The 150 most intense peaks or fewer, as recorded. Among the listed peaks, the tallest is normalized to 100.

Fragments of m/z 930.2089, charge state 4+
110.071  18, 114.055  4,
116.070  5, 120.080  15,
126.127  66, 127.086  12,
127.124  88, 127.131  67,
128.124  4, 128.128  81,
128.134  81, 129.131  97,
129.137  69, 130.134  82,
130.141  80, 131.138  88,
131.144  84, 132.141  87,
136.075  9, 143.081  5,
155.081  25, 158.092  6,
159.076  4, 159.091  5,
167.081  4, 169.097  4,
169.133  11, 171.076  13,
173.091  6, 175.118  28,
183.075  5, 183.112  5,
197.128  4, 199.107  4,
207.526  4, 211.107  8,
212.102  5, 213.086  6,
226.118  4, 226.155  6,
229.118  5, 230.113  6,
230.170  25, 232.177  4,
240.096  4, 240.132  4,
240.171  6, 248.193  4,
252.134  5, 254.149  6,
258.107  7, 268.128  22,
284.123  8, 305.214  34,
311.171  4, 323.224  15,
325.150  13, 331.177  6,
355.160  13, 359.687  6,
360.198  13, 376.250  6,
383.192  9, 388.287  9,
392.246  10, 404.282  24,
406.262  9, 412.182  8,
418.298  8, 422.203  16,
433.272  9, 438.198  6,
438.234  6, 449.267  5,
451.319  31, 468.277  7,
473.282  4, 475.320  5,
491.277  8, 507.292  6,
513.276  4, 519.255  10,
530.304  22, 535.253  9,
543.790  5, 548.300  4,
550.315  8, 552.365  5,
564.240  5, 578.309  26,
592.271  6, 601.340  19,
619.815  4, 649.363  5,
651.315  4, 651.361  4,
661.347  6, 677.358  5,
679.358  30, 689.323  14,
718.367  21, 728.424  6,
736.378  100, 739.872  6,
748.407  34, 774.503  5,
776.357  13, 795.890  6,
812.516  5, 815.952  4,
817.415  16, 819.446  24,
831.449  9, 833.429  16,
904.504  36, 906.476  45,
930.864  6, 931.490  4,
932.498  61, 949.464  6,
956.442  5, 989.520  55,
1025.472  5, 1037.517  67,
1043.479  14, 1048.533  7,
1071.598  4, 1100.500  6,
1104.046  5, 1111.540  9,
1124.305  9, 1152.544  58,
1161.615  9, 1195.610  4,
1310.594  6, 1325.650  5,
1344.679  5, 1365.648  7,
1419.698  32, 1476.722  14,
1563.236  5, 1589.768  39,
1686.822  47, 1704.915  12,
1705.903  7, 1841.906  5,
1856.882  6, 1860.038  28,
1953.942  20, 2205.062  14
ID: [TMTpro]-SGETGPVGPP[Oxidation]GSP[Oxidation]GPPGPP[Oxidation]GPP[Oxidation]GPGIDMSAFAGLGQR
Confidence in the match: 0.30
Other contenders: [TMTpro]-SGETGPVGPP[Oxidation]GSPGPP[Oxidation]GPP[Oxidation]GPP[Oxidation]GPGIDMSAFAGLGQR - 0.20; [TMTpro]-SGETGPVGPPGSP[Oxidation]GPP[Oxidation]GPP[Oxidation]GPP[Oxidation]GPGIDMSAFAGLGQR - 0.10; [TMTpro]-SGETGPVGPP[Oxidation]GSP[Oxidation]GPP[Oxidation]GPPGPP[Oxidation]GPGIDMSAFAGLGQR - 0.05; another sequence or form - 0.35
Same sequence; the site is what is uncertain.
Neutral mass: 3716.806 Da
Fragment annotation, assuming the first: 120.080 imm. F, 126.127 reporter, 127.086 int. GP-CO, 127.124 reporter, 127.131 reporter, 128.124 reporter, 128.128 reporter, 128.134 reporter, 129.131 reporter, 129.137 reporter, 130.134 reporter, 130.141 reporter, 131.138 reporter, 131.144 reporter, 132.141 reporter, 143.081 int. P[Oxidation]G-CO, 155.081 int. GP, 158.092 y1-NH3, 159.076 int. TG, 169.133 int. PV-CO, 171.076 int. P[Oxidation]G, 175.118 y1, 183.112 int. PP[Oxidation]-CO, 197.128 int. PV, 211.107 int. PP[Oxidation], 212.102 int. GPG, 229.118 int. ID, 240.096 int. P[Oxidation]GS-H2O, 252.134 int. GPP, 254.149 int. GPV, 258.107 int. P[Oxidation]GS, 268.128 int. GPP[Oxidation], 305.214 intact tag, 311.171 int. GPVG, 325.150 int. GPP[Oxidation]G, 355.160 int. PP[Oxidation]GS, 360.198 y3, 383.192 int. PGID, 392.246 b1, 422.203 int. P[Oxidation]GPPG, 438.198 int. P[Oxidation]GPP[Oxidation]G, 438.234 int. P[Oxidation]GPGI, 449.267 b2, 473.282 y4, 513.276 y5-NH3, 519.255 int. P[Oxidation]GPPGP, 530.304 y5, 535.253 int. PP[Oxidation]GPP[Oxidation]G, 550.315 a3, 578.309 b3, 601.340 y6, 651.361 a4, 661.347 b4-H2O, 679.358 b4, 718.367 b5-H2O, 736.378 b5, 748.407 y7, 819.446 y8, 833.429 b6, 904.504 a7, 906.476 y9, 932.498 b7, 989.520 b8, 1037.517 y10, 1152.544 y11, 1325.650 b12-H2O, 1419.698 y14, 1476.722 y15, 1589.768 y16, 1686.822 y17, 1856.882 y19, 1953.942 y20, 2205.062 y23

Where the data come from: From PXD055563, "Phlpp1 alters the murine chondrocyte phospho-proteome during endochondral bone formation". Species: Mus musculus. Recorded for this sample: material: chondrocytes; extract: total protein (unenriched); fraction: 01. Proteins were digested with trypsin. Spectra from Orbitrap Fusion Lumos.